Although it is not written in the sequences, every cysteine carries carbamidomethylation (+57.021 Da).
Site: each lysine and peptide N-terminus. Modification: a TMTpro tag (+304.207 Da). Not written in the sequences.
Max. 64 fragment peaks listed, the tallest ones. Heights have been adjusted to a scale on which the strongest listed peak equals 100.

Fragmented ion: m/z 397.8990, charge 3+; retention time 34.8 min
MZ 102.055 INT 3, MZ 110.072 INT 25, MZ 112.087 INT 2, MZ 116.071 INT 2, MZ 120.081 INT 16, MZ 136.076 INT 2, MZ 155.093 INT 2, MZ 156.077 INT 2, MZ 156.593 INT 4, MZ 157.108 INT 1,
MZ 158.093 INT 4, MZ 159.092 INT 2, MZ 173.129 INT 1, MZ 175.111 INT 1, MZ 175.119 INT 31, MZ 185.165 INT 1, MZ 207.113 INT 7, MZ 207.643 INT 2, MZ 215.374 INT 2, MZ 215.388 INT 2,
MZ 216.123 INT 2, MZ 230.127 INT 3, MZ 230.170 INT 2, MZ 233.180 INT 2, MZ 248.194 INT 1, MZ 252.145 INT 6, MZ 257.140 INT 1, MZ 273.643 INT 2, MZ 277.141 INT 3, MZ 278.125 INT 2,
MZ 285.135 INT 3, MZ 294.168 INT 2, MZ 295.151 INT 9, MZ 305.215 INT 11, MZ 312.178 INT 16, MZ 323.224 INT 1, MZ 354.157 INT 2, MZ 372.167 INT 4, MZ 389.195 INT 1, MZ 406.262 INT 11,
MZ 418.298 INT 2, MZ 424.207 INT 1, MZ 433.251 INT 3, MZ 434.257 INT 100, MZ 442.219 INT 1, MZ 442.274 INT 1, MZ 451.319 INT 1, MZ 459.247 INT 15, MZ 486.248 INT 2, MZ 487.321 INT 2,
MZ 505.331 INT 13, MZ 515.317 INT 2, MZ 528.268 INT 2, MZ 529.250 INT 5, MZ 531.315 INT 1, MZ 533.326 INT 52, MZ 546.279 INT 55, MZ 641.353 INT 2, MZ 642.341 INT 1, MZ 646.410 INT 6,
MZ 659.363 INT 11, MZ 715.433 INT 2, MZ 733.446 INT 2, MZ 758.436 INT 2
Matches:
#1 EVLSFHR (near certain, 99%)
PTMs: only the fixed ones
Molecular formula: C48[13C]7H87N13[15N]2O14
Precursor error: +1.6 ppm
Share of listed intensity explained: 88%
Bond coverage: 6 of 6
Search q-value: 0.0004
Protein: Uncharacterized protein CXorf38 (CXorf38, Q8TB03)
Taxon: Homo sapiens
Identified fragments: 434.257 b1; 546.279 y4; 533.326 b2; 175.119 y1; 110.072 imm. H; 120.081 imm. F; 312.178 y2; 459.247 y3; 505.331 a2; 659.363 y5; 305.215 tag ion; 406.262 a1; 295.151 y2-NH3; 646.410 b3; 529.250 y4-NH3; 156.593 y2 2+; 158.093 y1-NH3; 372.167 SFH internal; 285.135 FH internal; 230.127 y3 2+; 102.055 imm. E; 273.643 y4 2+; 354.157 SFH-H2O internal; 294.168 y2-H2O; 641.353 y5-H2O; 528.268 y4-H2O; 758.436 y6; 112.087 imm. R-NH3; 733.446 b4; 515.317 b2-H2O; 715.433 b4-H2O; 157.108 y1-H2O; 642.341 y5-NH3; 442.219 y3-NH3; 257.140 FH-CO internal

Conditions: This one is from Homo sapiens. Sample details: material: cells; health: childhood B cell precursor acute lymphoblastic leukemia; extract: soluble protein after heat treatment; fraction: 55. Peptides were produced with trypsin as the protease. Instrument: Q Exactive HF; fragmentation: HCD.